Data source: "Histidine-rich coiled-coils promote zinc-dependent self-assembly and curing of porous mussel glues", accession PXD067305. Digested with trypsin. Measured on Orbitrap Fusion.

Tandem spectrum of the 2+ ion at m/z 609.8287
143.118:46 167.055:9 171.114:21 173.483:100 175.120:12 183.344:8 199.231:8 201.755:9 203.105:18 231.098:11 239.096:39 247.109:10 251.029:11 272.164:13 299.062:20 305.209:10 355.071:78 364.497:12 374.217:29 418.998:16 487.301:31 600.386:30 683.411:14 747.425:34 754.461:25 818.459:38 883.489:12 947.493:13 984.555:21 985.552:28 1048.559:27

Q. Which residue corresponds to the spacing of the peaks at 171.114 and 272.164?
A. The spacing comes out at 101.050. That corresponds to threonine (T), residue mass 101.048.

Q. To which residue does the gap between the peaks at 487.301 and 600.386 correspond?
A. gap=113.085; residue=leucine or isoleucine (L/I); residue mass=113.084

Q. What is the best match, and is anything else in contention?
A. AVTEAM[+15.9949]LIQAR - very high

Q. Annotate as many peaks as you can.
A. [(175.12, "y1"), (374.22, "y3"), (487.30, "y4"), (600.39, "y5"), (747.43, "y6"), (818.46, "y7"), (1048.56, "y9"), (171.11, "b2"), (272.16, "b3"), (754.46, "y7-CH4SO"), (984.56, "y9-CH4SO"), (143.12, "a2")]

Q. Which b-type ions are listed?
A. b2 and b3.

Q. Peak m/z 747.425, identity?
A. At m/z 747.425 the ion is y6, which denotes the last 6 residues (MLIQAR), charge 1+.

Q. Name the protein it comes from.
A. Cilia- and flagella-associated protein 45 (MEDL_63011, A0A8S3V946), residues 424 to 434.

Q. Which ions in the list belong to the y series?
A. y1, y3, y4, y5, y6, y7 and y9.